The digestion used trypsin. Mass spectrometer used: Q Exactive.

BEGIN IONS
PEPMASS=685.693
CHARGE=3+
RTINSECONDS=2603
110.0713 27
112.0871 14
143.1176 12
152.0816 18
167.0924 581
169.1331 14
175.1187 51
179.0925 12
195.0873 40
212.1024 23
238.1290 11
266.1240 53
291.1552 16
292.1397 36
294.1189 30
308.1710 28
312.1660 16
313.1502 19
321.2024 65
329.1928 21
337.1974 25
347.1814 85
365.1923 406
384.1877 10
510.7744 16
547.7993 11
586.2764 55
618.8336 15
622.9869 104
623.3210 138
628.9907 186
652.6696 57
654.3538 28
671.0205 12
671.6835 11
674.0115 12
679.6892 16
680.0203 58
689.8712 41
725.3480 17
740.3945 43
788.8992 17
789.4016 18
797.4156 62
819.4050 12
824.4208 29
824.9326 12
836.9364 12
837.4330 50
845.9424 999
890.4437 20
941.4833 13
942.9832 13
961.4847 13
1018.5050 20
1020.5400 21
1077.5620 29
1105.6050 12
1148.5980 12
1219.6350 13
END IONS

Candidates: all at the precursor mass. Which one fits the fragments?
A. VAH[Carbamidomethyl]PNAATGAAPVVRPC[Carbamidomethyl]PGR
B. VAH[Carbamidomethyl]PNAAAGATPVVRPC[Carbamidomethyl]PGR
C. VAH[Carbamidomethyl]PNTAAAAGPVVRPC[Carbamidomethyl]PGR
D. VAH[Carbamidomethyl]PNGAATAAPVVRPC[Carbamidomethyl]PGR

The answer is C. b and y ions with a match: 11 for A, 10 for B, 16 for C and 9 for D.

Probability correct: 85%
Also possible: [Carbamidomethyl]-VAHPNTAAAAGPVVRPC[Carbamidomethyl]PGR [5%]
Labelled peaks (top candidate):
H immonium 110.0713
R-NH3 immonium 112.0871
a2 143.1176
y1 175.1187
internal PN 212.1024
internal AH[Carbamidomethyl]-CO 238.1290
internal AH[Carbamidomethyl] 266.1240
internal H[Carbamidomethyl]P 292.1397
y3-NH3 312.1660
internal PNT 313.1502
y3 329.1928
a3 337.1974
b3-H2O 347.1814
b3 365.1923
internal PNTA 384.1877
y9-NH3++ 510.7744
y10++ 547.7993
y5 586.2764
y12++ 618.8336
y18+++ 628.9907
y19+++ 652.6696
y13++ 654.3538
precursor-H2O+++ 679.6892
precursor-NH3+++ 680.0203
y14++ 689.8712
y6-NH3 725.3480
y15++ 740.3945
y16-NH3++ 788.8992
y16-NH3++ isotope 789.4016
y16++ 797.4156
b8 819.4050
y7-NH3 824.4208
y17-H2O++ 836.9364
y17-NH3++ 837.4330
y17++ 845.9424
b9 890.4437
y18++ 942.9832
b10 961.4847
b11 1018.5050
y9-NH3 1020.5400
y10-NH3 1077.5620
y11-NH3 1148.5980
y12-NH3 1219.6350